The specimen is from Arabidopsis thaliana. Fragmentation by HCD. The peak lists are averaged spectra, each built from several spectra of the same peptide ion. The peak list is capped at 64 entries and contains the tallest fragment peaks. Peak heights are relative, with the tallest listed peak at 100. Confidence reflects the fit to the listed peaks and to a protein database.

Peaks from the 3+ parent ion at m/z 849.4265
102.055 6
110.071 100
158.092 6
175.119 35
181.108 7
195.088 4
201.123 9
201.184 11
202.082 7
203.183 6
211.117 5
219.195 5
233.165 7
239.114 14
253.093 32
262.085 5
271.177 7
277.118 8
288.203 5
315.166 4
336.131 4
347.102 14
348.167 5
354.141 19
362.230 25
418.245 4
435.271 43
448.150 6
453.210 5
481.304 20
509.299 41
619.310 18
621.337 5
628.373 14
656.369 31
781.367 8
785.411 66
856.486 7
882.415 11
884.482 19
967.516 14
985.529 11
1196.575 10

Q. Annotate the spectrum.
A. 110.071 immonium H, 785.411 b4, 435.271 y3, 509.299 b2, 175.119 y1, 253.093 internal-HD, 656.369 b3, 362.230 b1, 481.304 a2, 884.482 b5, 354.141 internal-THD, 619.310 b8^2+, 628.373 a3, 347.102 internal-C[Carbamidomethyl]AD, 239.114 internal-TH, 967.516 b6-18, 882.415 y7, 985.529 b6, 1196.575 y10, 201.123 internal-VT, 277.118 internal-FE, 781.367 y6, 271.177 y2-17, 202.082 internal-SN, 856.486 a5, 448.150 internal-TC[Carbamidomethyl]AD, 158.092 y1-17, 102.055 immonium E, 262.085 internal-TC[Carbamidomethyl], 621.337 y5, 453.210 internal-VTHD, 288.203 y2, 211.117 internal-TH-28, 418.245 y3-17, 315.166 internal-ISN, 336.131 internal-THD-18

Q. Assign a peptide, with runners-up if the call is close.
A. [iTRAQ8plex]-GFFEVTHDISNLTC[Carbamidomethyl]ADFLR
Match confidence: firm, 99%
Other possibilities: none